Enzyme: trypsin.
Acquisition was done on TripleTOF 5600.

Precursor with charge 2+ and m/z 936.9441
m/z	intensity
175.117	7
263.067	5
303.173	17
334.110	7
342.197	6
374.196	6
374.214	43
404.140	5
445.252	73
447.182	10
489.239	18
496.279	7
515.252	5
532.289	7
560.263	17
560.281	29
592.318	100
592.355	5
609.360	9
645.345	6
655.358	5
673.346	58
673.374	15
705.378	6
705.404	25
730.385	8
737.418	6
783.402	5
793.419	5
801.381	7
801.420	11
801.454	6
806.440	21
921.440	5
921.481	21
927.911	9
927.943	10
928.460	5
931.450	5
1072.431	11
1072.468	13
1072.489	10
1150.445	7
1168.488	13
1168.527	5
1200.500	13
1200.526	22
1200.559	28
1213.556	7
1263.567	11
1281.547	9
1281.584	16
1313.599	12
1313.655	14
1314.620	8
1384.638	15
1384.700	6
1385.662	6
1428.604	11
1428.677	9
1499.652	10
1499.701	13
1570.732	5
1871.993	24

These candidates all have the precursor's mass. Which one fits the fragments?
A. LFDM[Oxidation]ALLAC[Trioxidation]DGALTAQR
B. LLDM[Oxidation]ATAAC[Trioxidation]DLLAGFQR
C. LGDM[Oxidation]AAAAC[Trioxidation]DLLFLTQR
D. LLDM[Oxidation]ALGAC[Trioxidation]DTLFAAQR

Select D (LLDM[Oxidation]ALGAC[Trioxidation]DTLFAAQR).

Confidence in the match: 0.90
What each peak is: 175.12 = y1+ | 263.07 = int(DM[Oxidation]) | 303.17 = y2+ | 334.11 = int(DM[Oxidation]A) | 342.20 = b3+ | 374.21 = y3+ | 445.25 = y4+ | 447.18 = int(LDM[Oxidation]A) | 489.24 = b4+ | 496.28 = b5-CH4SO+ | 560.28 = b5+ | 592.32 = y5+ | 609.36 = b6-CH4SO+ | 655.36 = b6-H2O+ | 673.35 = b6+ | 705.40 = y6+ | 730.39 = b7+ | 737.42 = b8-CH4SO+ | 783.40 = b8-H2O+ | 801.42 = b8+ | 806.44 = y7+ | 921.48 = y8+ | 927.94 = precursor-H2O++ | 928.46 = precursor-NH3++ | 1072.47 = y9+ | 1150.45 = b11-H2O+ | 1168.49 = b11+ | 1200.53 = y11+ | 1263.57 = b12-H2O+ | 1281.58 = b12+ | 1313.60 = y12+ | 1314.62 = y12+ M+1 | 1384.64 = y13+ | 1385.66 = y13+ M+1 | 1428.60 = b13+ | 1499.65 = b14+ | 1570.73 = b15+